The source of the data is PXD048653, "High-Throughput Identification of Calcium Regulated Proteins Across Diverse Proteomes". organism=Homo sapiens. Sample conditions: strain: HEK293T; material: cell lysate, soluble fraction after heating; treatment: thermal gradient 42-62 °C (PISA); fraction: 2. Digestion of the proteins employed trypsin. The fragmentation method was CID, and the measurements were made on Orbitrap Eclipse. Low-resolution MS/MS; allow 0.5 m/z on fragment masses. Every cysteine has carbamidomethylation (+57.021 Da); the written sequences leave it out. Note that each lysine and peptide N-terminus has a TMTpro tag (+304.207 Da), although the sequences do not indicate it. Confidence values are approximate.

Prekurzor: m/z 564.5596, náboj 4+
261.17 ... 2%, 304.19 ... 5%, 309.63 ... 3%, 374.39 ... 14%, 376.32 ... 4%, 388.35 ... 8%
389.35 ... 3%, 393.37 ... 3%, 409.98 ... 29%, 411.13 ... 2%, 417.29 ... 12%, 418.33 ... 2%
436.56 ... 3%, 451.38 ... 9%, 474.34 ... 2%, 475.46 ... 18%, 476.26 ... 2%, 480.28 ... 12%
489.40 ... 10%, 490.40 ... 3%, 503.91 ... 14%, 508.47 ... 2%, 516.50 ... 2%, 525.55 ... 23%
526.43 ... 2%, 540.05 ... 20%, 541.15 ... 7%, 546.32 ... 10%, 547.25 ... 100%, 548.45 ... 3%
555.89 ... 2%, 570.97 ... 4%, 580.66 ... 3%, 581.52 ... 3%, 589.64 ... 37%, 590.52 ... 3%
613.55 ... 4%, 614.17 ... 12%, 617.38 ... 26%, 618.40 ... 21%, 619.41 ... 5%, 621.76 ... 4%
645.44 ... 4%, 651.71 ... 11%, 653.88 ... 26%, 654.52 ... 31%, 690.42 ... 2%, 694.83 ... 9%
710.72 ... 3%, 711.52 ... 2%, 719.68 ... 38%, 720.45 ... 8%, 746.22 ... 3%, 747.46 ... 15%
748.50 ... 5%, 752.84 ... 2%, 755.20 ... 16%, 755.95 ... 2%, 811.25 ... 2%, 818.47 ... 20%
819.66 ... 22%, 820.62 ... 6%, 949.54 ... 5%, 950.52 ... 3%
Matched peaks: y2 = 304.19; y3 = 417.29; y4 = 546.32; y5 = 617.38; y6^2+ = 525.55; y7^2+ = 589.64; y8^2+ = 653.88; y9^2+ = 719.68; y9^3+ = 480.28; y10^2+ = 755.20; y10^3+ = 503.91; y11^2+ = 819.66; b1 = 376.32; b2 = 489.40; b4 = 747.46; b4^2+ = 374.39; b5 = 818.47; b5^2+ = 409.98; b6 = 949.54; b6^2+ = 475.46; b7^2+ = 540.05; y3 13C = 418.33; b2 13C = 490.40; b4 13C = 748.50; b6 13C = 950.52
Possible sequences:
#1 ALEEAMEQKAELER (0.99)
PTMs: only the fixed ones
Calculated monoisotopic mass: 2254.2124 Da
Error: -1.4 ppm
Share of listed intensity explained: 56%
Backbone bonds with an ion: 12 of 13
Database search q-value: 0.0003
From protein: Myosin-9 (MYH9, P35579)
Protein positions: 1484-1497
Organism: Homo sapiens
Observed mass: 2254.209 Da